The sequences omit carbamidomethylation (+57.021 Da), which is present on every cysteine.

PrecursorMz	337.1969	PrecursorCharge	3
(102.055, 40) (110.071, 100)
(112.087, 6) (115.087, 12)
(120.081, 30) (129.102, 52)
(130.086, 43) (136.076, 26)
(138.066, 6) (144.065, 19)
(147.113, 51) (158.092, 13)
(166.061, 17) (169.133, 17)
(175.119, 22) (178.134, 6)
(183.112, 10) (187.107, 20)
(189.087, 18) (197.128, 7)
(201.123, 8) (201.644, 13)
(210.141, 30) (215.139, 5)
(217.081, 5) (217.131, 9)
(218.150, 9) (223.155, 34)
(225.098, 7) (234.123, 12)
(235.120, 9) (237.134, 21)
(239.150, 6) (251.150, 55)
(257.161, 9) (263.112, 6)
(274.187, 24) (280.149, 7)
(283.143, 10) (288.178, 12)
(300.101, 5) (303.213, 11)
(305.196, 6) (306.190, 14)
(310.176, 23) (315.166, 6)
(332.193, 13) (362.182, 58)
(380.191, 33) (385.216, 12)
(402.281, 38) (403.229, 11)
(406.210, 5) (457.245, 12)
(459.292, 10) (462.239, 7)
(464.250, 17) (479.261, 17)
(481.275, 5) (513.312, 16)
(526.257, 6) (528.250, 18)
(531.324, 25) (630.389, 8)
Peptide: HIEVEVRK
How sure: almost certain
PTMs: none; Elemental formula: C44H76N14O13; Share of listed intensity explained: 53%; Bond coverage: 6 of 7; Protein match: Nucleolar protein 11 (NOL11, Q9H8H0); Protein's organism: Homo sapiens; Precursor neutral mass: 1008.569 Da; Order not shown by the fragments: H1-I2
Peak assignments:
Imm-E: 102.055
Imm-H: 110.071
Imm-R-NH3: 112.087
y1-H2O: 129.102
y1-NH3: 130.086
y1: 147.113
y3++: 201.644
a2: 223.155
b2: 251.150
y4-H2O++: 257.161
y2: 303.213
b3-H2O: 362.182
b3: 380.191
internal EVR: 385.216
y3: 402.281
b4: 479.261
y4-H2O: 513.312
y4: 531.324
y5: 630.389

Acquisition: Source species: Homo sapiens. Experimental condition: material: cell line; strain: TYKNUCP. The sample was digested using trypsin. Precursor fragmentation: HCD.